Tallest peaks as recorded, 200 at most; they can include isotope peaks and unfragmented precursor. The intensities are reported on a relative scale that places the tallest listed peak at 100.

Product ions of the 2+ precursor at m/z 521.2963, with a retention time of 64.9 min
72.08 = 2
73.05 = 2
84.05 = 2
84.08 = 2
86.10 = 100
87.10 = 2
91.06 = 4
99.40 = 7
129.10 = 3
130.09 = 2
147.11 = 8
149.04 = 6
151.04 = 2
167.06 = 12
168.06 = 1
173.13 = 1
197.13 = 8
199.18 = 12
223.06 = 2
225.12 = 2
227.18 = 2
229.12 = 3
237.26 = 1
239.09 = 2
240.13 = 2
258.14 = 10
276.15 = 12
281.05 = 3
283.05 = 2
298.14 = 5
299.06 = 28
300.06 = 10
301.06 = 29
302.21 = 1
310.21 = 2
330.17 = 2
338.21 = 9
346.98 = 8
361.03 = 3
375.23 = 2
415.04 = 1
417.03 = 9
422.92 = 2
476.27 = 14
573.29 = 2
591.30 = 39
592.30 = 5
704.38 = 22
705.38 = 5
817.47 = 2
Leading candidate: (pyro)-QLLLDTVEK (high, 99%)
Mods: cyclisation to pyroglutamate on the N-terminus; Molecular formula: C47H80N10O16; Theoretical neutral mass: 1040.5754 Da; Share of listed intensity explained: 65%; Bond coverage: 7 of 8
Assignments:
immonium V	72.08
a(1)	84.05
immonium K-NH3	84.08
immonium L/I	86.10
immonium L/I isotope	87.10
y(1)-H2O	129.10
y(1)-NH3	130.09
y(1)	147.11
a(2)	197.13
int. LL-CO	199.18
b(2)	225.12
int. LL	227.18
int. LD	229.12
y(2)-H2O	258.14
y(2)	276.15
a(3)	310.21
int. LDT	330.17
b(3)	338.21
y(3)	375.23
y(4)	476.27
y(5)-H2O	573.29
y(5)	591.30
y(5) isotope	592.30
y(6)	704.38
y(6) isotope	705.38
y(7)	817.47

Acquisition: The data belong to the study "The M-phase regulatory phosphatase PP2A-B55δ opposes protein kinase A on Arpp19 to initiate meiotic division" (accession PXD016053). Species of origin: Xenopus laevis. Digestion: trypsin. MS/MS acquired on Q Exactive Plus.